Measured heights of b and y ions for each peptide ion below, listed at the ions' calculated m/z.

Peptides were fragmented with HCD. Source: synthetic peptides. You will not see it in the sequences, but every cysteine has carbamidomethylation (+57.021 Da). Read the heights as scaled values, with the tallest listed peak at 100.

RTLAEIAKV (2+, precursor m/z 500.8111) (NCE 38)
118.086; 2 = y1
246.181; 15 = y2
258.156; 1 = b2
317.218; 3 = y3
371.240; 2 = b3
442.277; 11 = b4
571.320; 100 = b5
684.404; 42 = b6
755.441; 39 = b7
883.536; 4 = b8

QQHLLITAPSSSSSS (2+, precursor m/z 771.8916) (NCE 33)
106.050; 6 = y1
193.082; 38 = y2
257.124; 6 = b2
280.114; 12 = y3
367.146; 5 = y4
394.183; 39 = b3
417.745; 8 = b7++
453.264; 11 = b8++
454.178; 9 = y5
501.790; 4 = b9++
507.267; 45 = b4
541.210; 5 = y6
545.306; 3 = b10++
620.352; 68 = b5
638.263; 100 = y7
709.300; 15 = y8
733.436; 55 = b6
810.348; 3 = y9
834.483; 23 = b7
905.520; 68 = b8
1089.605; 3 = b10

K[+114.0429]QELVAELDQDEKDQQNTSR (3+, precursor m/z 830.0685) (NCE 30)
175.119; 6 = y1
262.151; 6 = y2
363.199; 5 = y3
371.204; 25 = b2
477.242; 10 = y4
488.744; 14 = y8++
500.246; 19 = b3
553.265; 16 = y9++
605.300; 9 = y5
610.779; 5 = y10++
613.330; 19 = b4
674.808; 18 = y11++
712.399; 19 = b5
732.321; 20 = y12++
733.359; 22 = y6
783.436; 8 = b6
788.864; 20 = y13++
848.386; 33 = y7
853.385; 19 = y14++
878.423; 5 = b14++
888.903; 81 = y15++
912.479; 9 = b7
938.438; 68 = y16++
976.481; 9 = y8
994.980; 48 = y17++
1025.563; 6 = b8
1059.501; 100 = y18++
1105.523; 13 = y9
1123.530; 23 = y19++
1220.550; 12 = y10
1348.609; 6 = y11
1463.636; 7 = y12

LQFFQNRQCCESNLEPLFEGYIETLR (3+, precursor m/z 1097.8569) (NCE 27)
175.119; 6 = y1
242.150; 23 = b2
389.218; 8 = b3
389.251; 9 = y3
518.293; 8 = y4
536.287; 4 = b4
631.377; 9 = y5
669.359; 32 = y11++
756.330; 6 = b11++
794.441; 5 = y6
851.462; 26 = y7
856.867; 14 = b13++
913.409; 27 = b14++
934.489; 6 = b7
977.930; 9 = b15++
980.505; 24 = y8
1062.548; 9 = b8
1082.999; 4 = b17++
1127.573; 20 = y9
1337.710; 100 = y11
1466.753; 11 = y12
1579.837; 4 = y13
1954.853; 5 = b15

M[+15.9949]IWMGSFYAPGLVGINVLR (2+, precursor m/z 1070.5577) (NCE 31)
175.119; 8 = y1
261.127; 23 = b2
288.203; 4 = y2
447.206; 51 = b3
501.314; 5 = y4
578.247; 8 = b4
635.268; 6 = b5
671.420; 19 = y6
722.300; 3 = b6
770.488; 8 = y7
869.368; 1 = b7
940.594; 3 = y9
1032.432; 3 = b8
1037.647; 100 = y10
1103.469; 1 = b9
1108.684; 41 = y11
1271.747; 31 = y12
1418.815; 14 = y13
1505.848; 9 = y14
1562.869; 25 = y15
1693.909; 10 = y16
1879.989; 2 = y17

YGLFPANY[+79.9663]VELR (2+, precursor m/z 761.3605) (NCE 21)
175.119; 1 = y1
221.092; 3 = b2
288.203; 3 = y2
334.176; 30 = b3
417.246; 1 = y3
481.245; 29 = b4
516.314; 1 = y4
521.242; 34 = y8++
578.297; 1 = b5
594.776; 43 = y9++
649.334; 2 = b6
651.318; 5 = y10++
679.829; 2 = y11++
759.344; 2 = y5
873.387; 3 = y6
944.424; 4 = y7
1041.476; 100 = y8
1188.545; 8 = y9
1234.518; 2 = b10

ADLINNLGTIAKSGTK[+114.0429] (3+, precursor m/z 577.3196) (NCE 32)
187.071; 26 = b2
261.156; 43 = y1
300.155; 81 = b3
362.203; 12 = y2
413.239; 7 = b4
506.257; 21 = y4
545.317; 10 = y10++
602.338; 27 = y11++
634.352; 32 = y5
659.360; 19 = y12++
705.389; 76 = y6
715.902; 8 = y13++
754.409; 8 = b7
818.473; 46 = y7
919.521; 40 = y8
976.542; 100 = y9
1089.626; 22 = y10

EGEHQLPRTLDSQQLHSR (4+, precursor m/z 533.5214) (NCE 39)
175.119; 52 = y1
187.071; 8 = b2
200.109; 24 = y3++
256.651; 7 = y4++
262.151; 43 = y2
399.210; 100 = y3
428.225; 4 = y7++
453.173; 6 = b4
474.238; 3 = b8++
512.294; 59 = y4
517.618; 3 = y13+++
524.762; 9 = b9++
542.281; 4 = y9++
581.231; 6 = b5
581.304; 5 = b10++
605.991; 4 = y15+++
638.818; 17 = b11++
640.353; 33 = y5
682.334; 27 = b12++
694.315; 11 = b6
719.381; 15 = y12++
746.363; 10 = b13++
768.411; 3 = y6
775.924; 5 = y13++
839.953; 10 = y14++
855.443; 5 = y7
908.482; 3 = y15++
970.470; 4 = y8

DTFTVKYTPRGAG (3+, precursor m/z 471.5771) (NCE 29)
147.076; 2 = y2
217.082; 27 = b2
229.130; 5 = y5++
279.653; 1 = y6++
360.199; 1 = y4
364.150; 1 = b3
425.233; 33 = y8++
457.252; 53 = y5
465.198; 2 = b4
474.767; 15 = y9++
525.291; 40 = y10++
558.299; 28 = y6
598.825; 100 = y11++
649.349; 5 = y12++
721.363; 52 = y7
849.458; 21 = y8
855.425; 2 = b7
948.526; 6 = y9

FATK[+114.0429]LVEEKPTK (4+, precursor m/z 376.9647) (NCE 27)
147.113; 34 = y1
173.110; 5 = y3++
219.113; 54 = b2
237.158; 6 = y4++
248.160; 15 = y2
277.492; 4 = y7+++
301.679; 22 = y5++
315.187; 7 = y8+++
320.160; 4 = b3
338.195; 4 = b5++
345.213; 100 = y3
366.200; 25 = y6++
415.735; 60 = y7++
429.582; 25 = y10+++
452.250; 4 = b7++
453.261; 16 = y11+++
472.277; 41 = y8++
473.308; 24 = y4
593.346; 12 = y9++
602.351; 37 = y5
643.869; 10 = y10++
675.382; 5 = b5
731.393; 95 = y6
830.462; 43 = y7
943.546; 26 = y8

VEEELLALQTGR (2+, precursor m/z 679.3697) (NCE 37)
175.119; 13 = y1
229.118; 57 = b2
232.140; 8 = y2
333.188; 15 = y3
358.161; 20 = b3
461.247; 22 = y4
487.203; 8 = b4
574.331; 48 = y5
600.288; 2 = b5
645.368; 100 = y6
758.452; 89 = y7
871.536; 44 = y8
1000.579; 26 = y9
1129.621; 34 = y10
1258.664; 6 = y11

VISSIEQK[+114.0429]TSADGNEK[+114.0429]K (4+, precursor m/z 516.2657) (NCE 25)
147.113; 7 = y1
213.160; 63 = b2
300.192; 3 = b3
316.672; 5 = y4++
345.182; 8 = y5++
389.251; 14 = y2
402.696; 10 = y6++
438.215; 9 = y7++
481.731; 16 = y8++
518.293; 10 = y3
521.585; 3 = y12+++
532.254; 22 = y9++
559.280; 19 = y13+++
588.290; 8 = y14+++
617.301; 100 = y15+++
629.350; 3 = b6
632.336; 9 = y4
653.323; 42 = y10++
654.996; 15 = y16+++
687.349; 6 = b12++
689.358; 29 = y5
715.860; 4 = b13++
717.353; 25 = y11++
772.881; 29 = b14++
781.874; 53 = y12++
804.385; 28 = y6
838.416; 29 = y13++
875.422; 17 = y7
881.932; 12 = y14++
925.448; 10 = y15++
962.454; 11 = y8
1063.501; 5 = y9

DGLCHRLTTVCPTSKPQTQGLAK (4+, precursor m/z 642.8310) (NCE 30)
147.113; 34 = y1
173.056; 6 = b2
218.150; 26 = y2
286.140; 17 = b3
370.169; 14 = b6++
388.255; 9 = y4
419.238; 14 = y12+++
421.740; 54 = y8++
426.711; 14 = b7++
446.170; 6 = b4
472.582; 14 = y13+++
477.235; 17 = b8++
485.788; 9 = y9++
527.759; 26 = b9++
529.304; 6 = y10++
577.293; 31 = b10++
579.828; 11 = y11++
583.229; 6 = b5
617.362; 20 = y6
628.354; 100 = y12++
657.308; 57 = b11++
662.698; 14 = y18+++
708.369; 80 = y13++
745.420; 6 = y7
756.358; 11 = b13++
757.903; 11 = y14++
761.728; 57 = y20+++
808.427; 14 = y15++
842.473; 94 = y8
858.951; 9 = y16++
863.922; 6 = b15++
915.493; 6 = y17++
970.568; 6 = y9
1057.600; 9 = y10
1153.578; 11 = b10
1158.648; 6 = y11
1255.700; 6 = y12
1313.609; 6 = b11

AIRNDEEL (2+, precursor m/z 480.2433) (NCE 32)
132.102; 60 = y1
185.128; 6 = b2
261.145; 2 = y2
285.653; 4 = b5++
341.230; 10 = b3
350.175; 4 = b6++
455.272; 4 = b4
570.299; 68 = b5
699.342; 100 = b6
775.358; 13 = y6
828.385; 83 = b7
888.442; 2 = y7